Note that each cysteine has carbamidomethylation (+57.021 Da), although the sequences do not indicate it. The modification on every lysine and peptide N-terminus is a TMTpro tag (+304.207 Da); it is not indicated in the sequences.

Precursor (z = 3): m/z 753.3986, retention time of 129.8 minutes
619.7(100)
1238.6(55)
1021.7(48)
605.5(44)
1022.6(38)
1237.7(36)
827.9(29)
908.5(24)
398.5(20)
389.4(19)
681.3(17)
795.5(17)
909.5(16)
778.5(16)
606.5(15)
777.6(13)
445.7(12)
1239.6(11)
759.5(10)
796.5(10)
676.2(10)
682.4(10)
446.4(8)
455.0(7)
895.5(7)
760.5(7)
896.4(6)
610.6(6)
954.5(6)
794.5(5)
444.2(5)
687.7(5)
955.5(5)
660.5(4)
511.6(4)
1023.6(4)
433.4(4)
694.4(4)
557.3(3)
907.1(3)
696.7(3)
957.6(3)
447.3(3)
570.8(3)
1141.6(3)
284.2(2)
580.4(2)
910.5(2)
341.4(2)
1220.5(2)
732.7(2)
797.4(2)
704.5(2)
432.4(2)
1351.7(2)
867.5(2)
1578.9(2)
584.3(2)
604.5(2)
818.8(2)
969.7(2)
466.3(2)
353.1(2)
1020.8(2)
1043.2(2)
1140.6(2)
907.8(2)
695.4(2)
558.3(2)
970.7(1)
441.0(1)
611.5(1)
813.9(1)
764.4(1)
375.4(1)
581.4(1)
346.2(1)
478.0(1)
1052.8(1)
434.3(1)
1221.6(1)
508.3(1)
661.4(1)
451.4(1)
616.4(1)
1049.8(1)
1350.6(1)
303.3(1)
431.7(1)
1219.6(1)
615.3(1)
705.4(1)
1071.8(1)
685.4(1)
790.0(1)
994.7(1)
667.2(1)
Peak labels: 681.3 y6, 341.4 y6++, 794.5 y7 +L, 954.5 y8 +C, 1140.6 y9 +W, 570.8 y9++, 1237.7 y10 +P, 619.7 y10++, 676.2 y11++ +I, 433.4 b1 +Q, 580.4 b2 +F, 694.4 b3 +N, 795.5 b4 +T, 908.5 b5 +L, 1021.7 b6 +I, 778.5 b4-NH3, 777.6 b4-H2O or y7-NH3, 434.3 b1 iso1, 682.4 y6 iso1, 695.4 b3 iso1, 796.5 b4 iso1, 909.5 b5 iso1, 1022.6 b6 iso1
Leading candidate: QFNTLIPWCLPHTGNR - 0.99
Modified residues: only the fixed ones
Theoretical neutral mass: 2257.1751 Da
Measured neutral mass: 2257.174 Da

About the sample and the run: This one is from Homo sapiens. Recorded for this sample: strain: HEK293T; material: cell lysate, soluble fraction after heating; treatment: thermal gradient 42-62 °C (PISA); fraction: 3. The protease used was trypsin. The instrument was Orbitrap Eclipse, and the fragmentation method was CID. Fragments were measured at unit resolution, so match them within 0.5 m/z.